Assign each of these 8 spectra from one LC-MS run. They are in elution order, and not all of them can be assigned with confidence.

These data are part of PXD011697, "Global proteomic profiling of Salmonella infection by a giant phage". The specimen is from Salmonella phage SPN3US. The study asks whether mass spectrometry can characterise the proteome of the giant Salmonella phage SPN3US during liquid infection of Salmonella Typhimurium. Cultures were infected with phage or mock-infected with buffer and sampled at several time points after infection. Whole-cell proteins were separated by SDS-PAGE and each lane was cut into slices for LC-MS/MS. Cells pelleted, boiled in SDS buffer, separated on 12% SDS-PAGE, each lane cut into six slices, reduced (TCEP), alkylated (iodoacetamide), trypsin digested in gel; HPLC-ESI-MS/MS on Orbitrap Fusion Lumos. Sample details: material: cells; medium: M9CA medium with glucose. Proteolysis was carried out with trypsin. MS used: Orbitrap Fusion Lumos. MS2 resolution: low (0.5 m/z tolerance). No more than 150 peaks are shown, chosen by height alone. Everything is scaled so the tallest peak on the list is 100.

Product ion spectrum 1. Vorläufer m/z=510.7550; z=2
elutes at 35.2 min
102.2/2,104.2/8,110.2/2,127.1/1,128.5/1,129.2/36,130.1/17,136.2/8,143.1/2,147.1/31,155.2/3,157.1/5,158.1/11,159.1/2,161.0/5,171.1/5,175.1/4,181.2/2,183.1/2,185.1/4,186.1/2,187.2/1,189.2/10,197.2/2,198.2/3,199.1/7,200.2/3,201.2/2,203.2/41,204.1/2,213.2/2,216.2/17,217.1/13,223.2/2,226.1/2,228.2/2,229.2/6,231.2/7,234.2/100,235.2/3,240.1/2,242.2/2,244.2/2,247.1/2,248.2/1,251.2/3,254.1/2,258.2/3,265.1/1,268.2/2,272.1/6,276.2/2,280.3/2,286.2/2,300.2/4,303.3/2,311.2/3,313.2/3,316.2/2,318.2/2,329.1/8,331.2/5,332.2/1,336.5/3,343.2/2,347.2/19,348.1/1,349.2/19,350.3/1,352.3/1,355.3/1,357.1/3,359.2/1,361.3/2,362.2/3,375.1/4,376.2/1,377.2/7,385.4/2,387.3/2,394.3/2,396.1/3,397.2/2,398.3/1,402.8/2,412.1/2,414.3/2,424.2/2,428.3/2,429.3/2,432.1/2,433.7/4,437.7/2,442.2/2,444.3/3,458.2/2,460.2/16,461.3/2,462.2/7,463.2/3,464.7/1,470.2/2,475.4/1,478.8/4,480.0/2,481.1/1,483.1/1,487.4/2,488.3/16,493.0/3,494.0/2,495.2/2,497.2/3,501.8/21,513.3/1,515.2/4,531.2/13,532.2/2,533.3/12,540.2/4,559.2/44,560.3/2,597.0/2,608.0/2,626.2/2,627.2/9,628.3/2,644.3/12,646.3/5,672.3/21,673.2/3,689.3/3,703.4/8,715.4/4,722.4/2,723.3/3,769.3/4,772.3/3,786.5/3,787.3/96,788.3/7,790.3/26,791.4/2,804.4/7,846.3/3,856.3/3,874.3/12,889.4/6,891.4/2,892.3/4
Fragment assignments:
  147.1 y1 +K
  234.2 y2 +S
  349.2 y3 +D
  462.2 y4 +L
  533.3 y5 +A
  646.3 y6 +L
  703.4 y7 +G
  804.4 y8 +T
  318.2 b3 +M[+15.9949]S[-18.0106]T
  375.1 b4 +G
  488.3 b5 +L
  559.2 b6 +A
  672.3 b7 +L
  787.3 b8 +D
  874.3 b9 +S
  129.2 y1-H2O
  216.2 y2-H2O
  786.5 y8-H2O
  199.1 b2-H2O
  300.2 b3-H2O
  357.1 b4-H2O
  470.2 b5-H2O
  769.3 b8-H2O
  189.2 a2
  347.2 a4
  460.2 a5
  531.2 a6
  644.3 a7
  501.8 precursor-H2O^2
  350.3 y3 iso1
  463.2 y4 iso1
  560.3 b6 iso1
  673.2 b7 iso1
  788.3 b8 iso1
Interpretation: M[+15.9949]S[-18.0106]TGLALDSK
Estimated probability: 0.90
Lower-ranked matches: -
Modified residues: oxidation on M1 and dehydration on S2 | Cleavages seen: 8 of 9

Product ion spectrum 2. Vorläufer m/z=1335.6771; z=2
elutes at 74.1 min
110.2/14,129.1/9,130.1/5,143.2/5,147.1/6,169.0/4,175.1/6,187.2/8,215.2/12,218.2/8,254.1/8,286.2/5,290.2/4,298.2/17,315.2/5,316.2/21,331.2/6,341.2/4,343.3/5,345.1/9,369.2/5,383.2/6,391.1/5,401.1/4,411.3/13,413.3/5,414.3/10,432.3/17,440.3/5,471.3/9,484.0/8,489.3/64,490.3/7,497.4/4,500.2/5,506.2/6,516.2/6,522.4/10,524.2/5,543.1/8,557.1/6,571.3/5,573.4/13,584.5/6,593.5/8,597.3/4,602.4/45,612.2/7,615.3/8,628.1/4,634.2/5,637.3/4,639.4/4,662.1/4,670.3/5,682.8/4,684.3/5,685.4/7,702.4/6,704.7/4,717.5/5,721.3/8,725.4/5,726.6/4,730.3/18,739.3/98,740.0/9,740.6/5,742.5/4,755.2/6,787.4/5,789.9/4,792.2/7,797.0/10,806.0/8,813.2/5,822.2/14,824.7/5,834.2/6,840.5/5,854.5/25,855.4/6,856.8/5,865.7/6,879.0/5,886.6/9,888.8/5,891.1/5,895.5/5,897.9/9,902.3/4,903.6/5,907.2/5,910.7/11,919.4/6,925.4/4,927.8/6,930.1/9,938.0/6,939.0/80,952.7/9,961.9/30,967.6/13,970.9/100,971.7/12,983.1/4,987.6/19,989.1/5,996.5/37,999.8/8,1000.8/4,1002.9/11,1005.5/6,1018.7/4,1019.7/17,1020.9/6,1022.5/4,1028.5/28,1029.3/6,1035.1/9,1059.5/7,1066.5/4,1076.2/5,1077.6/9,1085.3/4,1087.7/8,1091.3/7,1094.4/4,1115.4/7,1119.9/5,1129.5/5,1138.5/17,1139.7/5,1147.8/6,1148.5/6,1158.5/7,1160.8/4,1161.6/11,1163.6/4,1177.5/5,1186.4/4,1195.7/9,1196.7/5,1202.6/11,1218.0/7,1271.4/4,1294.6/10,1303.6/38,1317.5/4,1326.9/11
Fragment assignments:
  147.1 y1 +K
  218.2 y2 +A
  331.2 y3 +I
  432.3 y4 +T
  489.3 y5 +G
  602.4 y6 +L
  739.3 y7 +H
  854.5 y8 +D
  967.6 y9 +I
  1195.7 y11 +EV
  970.9 y18^2
  1028.5 y19^2 +N[+0.9840]
  215.2 b2 +TL
  316.2 b3 +T
  500.2 b5 +IA
  615.3 b6 +D
  730.3 b7 +N[+0.9840]
  787.4 b8 +G
  886.6 b9 +V
  1035.1 b19^2
  129.1 y1-H2O
  414.3 y4-H2O
  471.3 y5-H2O
  298.2 b3-H2O
  411.3 b4-H2O
  597.3 b6-H2O
  925.4 b10-H2O
  187.2 a2
  702.4 a7
  1326.9 precursor-H2O^2
  110.2 immonium H
  490.3 y5 iso1
  855.4 y8 iso1
  1196.7 y11 iso1
Interpretation: TLTIADN[+0.9840]GVGM[+15.9949]NRDEVIDHLGTIAK
Estimated probability: 0.99
Lower-ranked matches: -
Modified residues: deamidation on N7 and oxidation on M11 | Cleavages seen: 17 of 24

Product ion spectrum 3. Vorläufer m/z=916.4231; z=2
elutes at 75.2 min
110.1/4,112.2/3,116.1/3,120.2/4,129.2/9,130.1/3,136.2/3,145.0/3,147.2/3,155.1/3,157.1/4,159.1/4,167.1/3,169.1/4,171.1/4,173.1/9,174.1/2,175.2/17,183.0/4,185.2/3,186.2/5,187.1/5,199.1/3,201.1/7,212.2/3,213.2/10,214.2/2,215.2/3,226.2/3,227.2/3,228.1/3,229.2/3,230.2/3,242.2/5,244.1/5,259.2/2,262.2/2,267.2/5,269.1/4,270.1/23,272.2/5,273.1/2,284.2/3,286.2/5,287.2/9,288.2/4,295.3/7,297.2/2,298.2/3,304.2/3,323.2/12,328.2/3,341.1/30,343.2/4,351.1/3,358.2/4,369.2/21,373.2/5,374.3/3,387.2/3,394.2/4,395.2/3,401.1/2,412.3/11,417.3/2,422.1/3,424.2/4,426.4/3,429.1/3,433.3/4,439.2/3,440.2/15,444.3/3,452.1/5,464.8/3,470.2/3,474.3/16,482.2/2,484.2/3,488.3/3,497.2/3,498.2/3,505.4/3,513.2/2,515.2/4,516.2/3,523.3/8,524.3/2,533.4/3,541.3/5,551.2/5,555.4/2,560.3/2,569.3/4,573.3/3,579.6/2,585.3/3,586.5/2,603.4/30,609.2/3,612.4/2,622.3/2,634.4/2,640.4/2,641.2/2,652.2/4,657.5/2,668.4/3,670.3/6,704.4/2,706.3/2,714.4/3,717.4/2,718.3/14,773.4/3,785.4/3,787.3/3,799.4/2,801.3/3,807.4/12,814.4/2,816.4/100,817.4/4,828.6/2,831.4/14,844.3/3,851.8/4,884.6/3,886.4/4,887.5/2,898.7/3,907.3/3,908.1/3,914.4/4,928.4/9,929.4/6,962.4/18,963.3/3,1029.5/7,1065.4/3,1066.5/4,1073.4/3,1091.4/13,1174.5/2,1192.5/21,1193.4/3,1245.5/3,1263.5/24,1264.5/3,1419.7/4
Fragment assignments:
  175.2 y1 +R
  304.2 y2 +E
  417.3 y3 +L
  474.3 y4 +G
  603.4 y5 +E
  718.3 y6 +D
  831.4 y7 +L
  962.4 y8 +M
  1091.4 y9 +E
  1192.5 y10 +T
  1263.5 y11 +A
  1419.7 y13 +GV
  816.4 y15^2 +PN[+0.9840]
  201.1 b2 +EA
  298.2 b3 +P
  470.2 b5 +N[+0.9840]G
  569.3 b6 +V
  640.4 b7 +A
  286.2 y2-H2O
  287.2 y2-NH3
  807.4 y15-H2O^2
  183.0 b2-H2O
  452.1 b5-H2O
  551.2 b6-H2O
  622.3 b7-H2O
  173.1 a2
  270.1 a3
  541.3 a6
  612.4 a7
  963.3 y8 iso1
  1193.4 y10 iso1
  1264.5 y11 iso1
Interpretation: EAPN[+0.9840]GVATEMLDEGLER
Estimated probability: 0.85
Lower-ranked matches: -
Modified residues: deamidation on N4 | Cleavages seen: 15 of 16

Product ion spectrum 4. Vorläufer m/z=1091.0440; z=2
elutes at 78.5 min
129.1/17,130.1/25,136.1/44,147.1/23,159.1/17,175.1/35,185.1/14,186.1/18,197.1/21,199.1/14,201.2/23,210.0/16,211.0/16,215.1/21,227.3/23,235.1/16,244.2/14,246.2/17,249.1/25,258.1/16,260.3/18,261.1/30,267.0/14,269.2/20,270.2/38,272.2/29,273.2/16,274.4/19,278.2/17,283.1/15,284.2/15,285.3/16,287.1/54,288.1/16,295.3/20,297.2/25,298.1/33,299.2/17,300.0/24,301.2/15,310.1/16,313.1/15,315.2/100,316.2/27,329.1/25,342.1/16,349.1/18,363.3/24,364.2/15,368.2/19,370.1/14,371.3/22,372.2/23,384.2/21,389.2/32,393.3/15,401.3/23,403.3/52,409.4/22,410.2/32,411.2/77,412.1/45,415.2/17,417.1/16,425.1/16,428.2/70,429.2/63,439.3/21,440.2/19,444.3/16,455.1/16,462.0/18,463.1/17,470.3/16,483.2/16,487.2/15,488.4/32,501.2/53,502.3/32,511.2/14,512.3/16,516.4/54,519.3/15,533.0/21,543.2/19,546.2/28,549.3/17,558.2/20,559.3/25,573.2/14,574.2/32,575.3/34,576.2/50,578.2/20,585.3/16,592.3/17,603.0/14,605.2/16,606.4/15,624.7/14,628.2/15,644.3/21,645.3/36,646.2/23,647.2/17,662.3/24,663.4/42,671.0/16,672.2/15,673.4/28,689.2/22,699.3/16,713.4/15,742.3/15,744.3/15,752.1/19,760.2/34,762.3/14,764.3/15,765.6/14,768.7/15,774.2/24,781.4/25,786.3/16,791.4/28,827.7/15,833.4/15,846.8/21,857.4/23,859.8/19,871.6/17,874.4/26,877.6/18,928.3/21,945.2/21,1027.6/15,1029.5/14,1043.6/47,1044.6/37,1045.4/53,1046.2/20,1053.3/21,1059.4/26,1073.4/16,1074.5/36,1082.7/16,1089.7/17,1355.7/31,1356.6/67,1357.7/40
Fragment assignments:
  175.1 y1 +R
  501.2 y4 +NLV
  673.4 y6 +GD
  1043.6 y10
  1355.7 y13 +PTN
  315.2 b2 +QW
  428.2 b3 +L
  662.3 b5 +YA
  297.2 b2-H2O
  298.1 b2-NH3
  410.2 b3-H2O
  411.2 b3-NH3
  573.2 b4-H2O
  574.2 b4-NH3
  644.3 b5-H2O
  645.3 b5-NH3
  287.1 a2
  760.2 y7 or y14^2
  136.1 immonium Y
  159.1 immonium W
  1044.6 y10 iso1
Interpretation: QWLYAYPTNPSVSGDNLVR isolated at M+1
Estimated probability: 0.98
Lower-ranked matches: -
Modified residues: none | Cleavages seen: 8 of 18 | Protein match: Uncharacterized protein (SPN3US_0169, G5DER2) | Position in protein: 870-888

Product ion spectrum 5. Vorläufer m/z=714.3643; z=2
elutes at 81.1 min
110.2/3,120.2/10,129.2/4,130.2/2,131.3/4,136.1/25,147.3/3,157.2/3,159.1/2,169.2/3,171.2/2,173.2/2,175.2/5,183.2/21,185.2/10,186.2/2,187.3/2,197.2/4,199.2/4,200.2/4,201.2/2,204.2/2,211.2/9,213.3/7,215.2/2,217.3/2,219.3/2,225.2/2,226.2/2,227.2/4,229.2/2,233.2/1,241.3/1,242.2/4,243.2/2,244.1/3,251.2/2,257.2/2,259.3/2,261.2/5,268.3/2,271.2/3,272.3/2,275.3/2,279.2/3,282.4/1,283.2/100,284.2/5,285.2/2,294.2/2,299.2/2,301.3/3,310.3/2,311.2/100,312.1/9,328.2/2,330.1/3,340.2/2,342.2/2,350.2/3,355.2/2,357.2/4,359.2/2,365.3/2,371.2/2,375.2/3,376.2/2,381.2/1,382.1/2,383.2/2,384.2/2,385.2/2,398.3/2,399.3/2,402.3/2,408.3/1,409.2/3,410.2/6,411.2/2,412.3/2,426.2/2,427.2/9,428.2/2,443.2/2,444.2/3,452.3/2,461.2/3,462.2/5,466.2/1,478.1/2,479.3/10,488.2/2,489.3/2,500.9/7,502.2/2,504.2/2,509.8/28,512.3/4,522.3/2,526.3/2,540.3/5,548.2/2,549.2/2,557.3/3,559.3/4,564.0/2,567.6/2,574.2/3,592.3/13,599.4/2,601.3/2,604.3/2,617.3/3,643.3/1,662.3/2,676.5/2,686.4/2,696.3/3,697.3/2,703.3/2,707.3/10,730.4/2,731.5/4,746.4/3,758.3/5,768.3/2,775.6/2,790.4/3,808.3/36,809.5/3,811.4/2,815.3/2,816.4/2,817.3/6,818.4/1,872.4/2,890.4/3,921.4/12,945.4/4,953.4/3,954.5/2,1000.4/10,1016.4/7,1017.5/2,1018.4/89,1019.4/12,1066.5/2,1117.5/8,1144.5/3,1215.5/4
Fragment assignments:
  261.2 y3 +GGK
  592.3 y5 +LW[+31.9898]
  707.3 y6 +D
  808.3 y7 +T
  921.4 y8 +I
  1018.4 y9 +P
  509.8 y9^2
  1117.5 y10 +V
  311.2 b2 +YF
  410.2 b3 +V
  244.1 y3-NH3
  462.2 y4-NH3
  574.2 y5-H2O
  790.4 y7-H2O
  1000.4 y9-H2O
  703.3 b6-H2O
  283.2 a2
  479.3 y4 or a4
  120.2 immonium F
  411.2 b3 iso1
  809.5 y7 iso1
  1019.4 y9 iso1
Interpretation: YFVPITDLW[+31.9898]GGK
Estimated probability: 0.90
Lower-ranked matches: -
Modified residues: dioxidation on W9 | Cleavages seen: 7 of 11

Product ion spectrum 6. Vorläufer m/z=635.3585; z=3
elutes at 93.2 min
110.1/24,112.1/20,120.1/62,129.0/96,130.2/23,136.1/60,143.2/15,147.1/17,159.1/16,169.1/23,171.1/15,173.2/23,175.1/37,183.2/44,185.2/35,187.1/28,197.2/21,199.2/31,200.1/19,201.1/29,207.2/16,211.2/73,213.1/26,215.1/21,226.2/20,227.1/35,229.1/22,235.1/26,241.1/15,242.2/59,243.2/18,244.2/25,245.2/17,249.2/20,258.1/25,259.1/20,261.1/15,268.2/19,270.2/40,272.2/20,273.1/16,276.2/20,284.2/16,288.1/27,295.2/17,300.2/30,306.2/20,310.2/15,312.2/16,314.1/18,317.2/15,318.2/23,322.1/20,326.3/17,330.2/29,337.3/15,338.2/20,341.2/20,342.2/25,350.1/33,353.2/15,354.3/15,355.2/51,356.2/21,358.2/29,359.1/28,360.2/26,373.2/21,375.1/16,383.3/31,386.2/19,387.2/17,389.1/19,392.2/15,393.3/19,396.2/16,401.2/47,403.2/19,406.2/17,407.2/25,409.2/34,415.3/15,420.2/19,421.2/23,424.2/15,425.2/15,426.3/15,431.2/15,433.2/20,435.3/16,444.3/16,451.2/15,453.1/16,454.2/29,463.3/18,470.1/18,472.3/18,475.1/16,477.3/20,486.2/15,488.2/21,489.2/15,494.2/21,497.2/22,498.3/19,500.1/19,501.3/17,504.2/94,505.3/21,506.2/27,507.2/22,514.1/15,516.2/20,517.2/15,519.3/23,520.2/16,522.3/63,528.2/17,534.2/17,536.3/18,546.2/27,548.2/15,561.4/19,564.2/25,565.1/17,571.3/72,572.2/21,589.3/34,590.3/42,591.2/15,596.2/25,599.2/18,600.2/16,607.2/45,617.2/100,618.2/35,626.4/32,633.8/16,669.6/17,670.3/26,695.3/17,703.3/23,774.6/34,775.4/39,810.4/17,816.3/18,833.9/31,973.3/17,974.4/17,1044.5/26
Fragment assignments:
  175.1 y1 +R
  497.2 y4 +HGQ
  695.3 y6 +VV
  810.4 y7 +D
  973.3 y8 +Y
  1044.5 y9 +A
  775.4 y13^2
  242.2 b2 +LK
  355.2 b3 +I
  110.1 immonium H
  120.1 immonium F
  136.1 immonium Y
Interpretation: LKIPLFFAYDVVHGQR isolated at M+1
Estimated probability: 0.98
Lower-ranked matches: -
Modified residues: none | Cleavages seen: 8 of 15

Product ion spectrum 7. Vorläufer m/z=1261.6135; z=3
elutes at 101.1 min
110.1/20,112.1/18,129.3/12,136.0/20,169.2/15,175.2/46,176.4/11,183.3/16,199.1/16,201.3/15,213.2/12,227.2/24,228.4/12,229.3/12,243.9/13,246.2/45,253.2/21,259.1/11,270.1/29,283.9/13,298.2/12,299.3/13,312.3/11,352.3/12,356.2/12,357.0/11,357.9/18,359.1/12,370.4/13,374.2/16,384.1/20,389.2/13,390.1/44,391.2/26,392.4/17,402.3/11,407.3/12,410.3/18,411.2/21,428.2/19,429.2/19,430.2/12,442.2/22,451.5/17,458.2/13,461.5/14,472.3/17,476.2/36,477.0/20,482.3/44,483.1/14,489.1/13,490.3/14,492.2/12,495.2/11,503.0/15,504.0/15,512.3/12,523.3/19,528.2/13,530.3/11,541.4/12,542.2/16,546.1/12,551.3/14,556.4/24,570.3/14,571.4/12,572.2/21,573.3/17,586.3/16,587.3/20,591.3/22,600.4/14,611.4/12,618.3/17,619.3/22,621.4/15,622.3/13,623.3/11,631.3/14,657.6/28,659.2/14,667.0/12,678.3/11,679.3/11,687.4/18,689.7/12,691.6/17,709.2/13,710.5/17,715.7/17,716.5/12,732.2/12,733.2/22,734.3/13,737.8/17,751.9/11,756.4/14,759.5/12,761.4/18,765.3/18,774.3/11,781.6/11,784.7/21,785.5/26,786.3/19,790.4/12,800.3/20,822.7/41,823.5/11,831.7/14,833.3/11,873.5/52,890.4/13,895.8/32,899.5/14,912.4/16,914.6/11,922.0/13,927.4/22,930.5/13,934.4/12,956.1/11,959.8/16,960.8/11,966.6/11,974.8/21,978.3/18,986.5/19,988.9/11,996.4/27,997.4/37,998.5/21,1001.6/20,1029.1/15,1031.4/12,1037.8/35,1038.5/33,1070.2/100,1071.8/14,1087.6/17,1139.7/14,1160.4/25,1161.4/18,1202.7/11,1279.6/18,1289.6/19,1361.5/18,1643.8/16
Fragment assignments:
  175.2 y1 +R
  246.2 y2 +A
  476.2 y4 +TE
  591.3 y5 +D
  678.3 y6 +S
  765.3 y7 +S
  912.4 y8 +F
  1643.8 y15
  927.4 y17^2 +PI
  270.1 b2 +LR
  482.3 b4 +PD
  873.5 b7 +YID
  986.5 b8 +L
  1087.6 b9 +T
  458.2 y4-H2O
  253.2 b2-NH3
  822.7 b14^2 or y15^2
  1070.2 y20^2 or b19^2
  110.1 immonium H
  136.0 immonium Y
  483.1 b4 iso1
Interpretation: LRPDYIDLTNLITDPSTPIYHGM[+15.9949]GGLFSSDTEAR isolated at M+1
Estimated probability: 0.55
Lower-ranked matches: LRPDYIDLTN[+0.9840]LITDPSTPIYHGM[+15.9949]GGLFSSDTEAR (0.45)
The 1 Da shift has two readings: isotope or deamidation.
Protein match: Uncharacterized protein (SPN3US_0170, G5DER3) | Position in protein: 1110-1143

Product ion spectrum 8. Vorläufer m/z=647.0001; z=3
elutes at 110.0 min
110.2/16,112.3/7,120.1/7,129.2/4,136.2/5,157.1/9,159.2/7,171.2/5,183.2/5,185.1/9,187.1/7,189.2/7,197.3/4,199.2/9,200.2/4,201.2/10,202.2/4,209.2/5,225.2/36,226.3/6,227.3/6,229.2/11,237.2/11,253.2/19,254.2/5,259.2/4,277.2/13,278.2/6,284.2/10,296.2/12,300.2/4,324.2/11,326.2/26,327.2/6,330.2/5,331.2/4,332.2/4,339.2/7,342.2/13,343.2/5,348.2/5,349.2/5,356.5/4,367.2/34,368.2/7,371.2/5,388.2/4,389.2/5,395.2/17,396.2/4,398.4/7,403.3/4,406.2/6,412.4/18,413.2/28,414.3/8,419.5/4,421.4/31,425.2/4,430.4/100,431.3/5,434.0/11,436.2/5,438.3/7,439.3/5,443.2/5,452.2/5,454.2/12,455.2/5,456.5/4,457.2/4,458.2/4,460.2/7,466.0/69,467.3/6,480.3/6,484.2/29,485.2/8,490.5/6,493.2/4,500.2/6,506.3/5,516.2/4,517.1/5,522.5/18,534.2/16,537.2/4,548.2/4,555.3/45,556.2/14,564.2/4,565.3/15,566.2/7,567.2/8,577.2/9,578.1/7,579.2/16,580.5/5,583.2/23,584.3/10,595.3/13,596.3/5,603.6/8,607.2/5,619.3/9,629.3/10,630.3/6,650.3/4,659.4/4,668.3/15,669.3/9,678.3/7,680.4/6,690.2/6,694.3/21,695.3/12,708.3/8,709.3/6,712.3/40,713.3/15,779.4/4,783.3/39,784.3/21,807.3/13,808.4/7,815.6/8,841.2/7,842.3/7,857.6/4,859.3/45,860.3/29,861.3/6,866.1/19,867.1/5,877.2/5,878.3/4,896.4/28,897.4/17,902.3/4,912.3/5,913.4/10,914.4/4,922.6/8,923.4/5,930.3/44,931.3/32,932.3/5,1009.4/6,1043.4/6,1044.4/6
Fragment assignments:
  189.2 y2 +VA
  326.2 y3 +H
  413.2 y4 +S
  484.2 y5 +A
  555.3 y6 +A
  668.3 y7 +I
  783.3 y8 +D
  896.4 y9 +L
  253.2 b2 +[+26.0157]-LL
  367.2 b3 +N
  454.2 b4 +S
  583.2 b5 +E
  712.3 b6 +E
  859.3 b7 +M[+15.9949]
  430.4 b7^2
  930.3 b8 +A
  1043.4 b9 +L
  522.5 b9^2
  579.2 b10^2 +L
  807.3 b15^2
  537.2 y6-H2O
  650.3 y7-H2O
  436.2 b4-H2O
  565.3 b5-H2O
  694.3 b6-H2O
  912.3 b8-H2O
  913.4 b8-NH3
  225.2 a2
  339.2 a3
  110.2 immonium H
  368.2 b3 iso1
  414.3 y4 iso1
  485.2 y5 iso1
  556.2 y6 iso1
  584.3 b5 iso1
  713.3 b6 iso1
  784.3 y8 iso1
  860.3 b7 iso1
  897.4 y9 iso1
  914.4 b8-NH3 iso1
  931.3 b8 iso1
Interpretation: [+26.0157]-LLNSEEM[+15.9949]ALLDIAASHVA
Estimated probability: 0.85
Lower-ranked matches: -
Modified residues: an acetaldehyde adduct on the N-terminus and oxidation on M7 | Cleavages seen: 15 of 17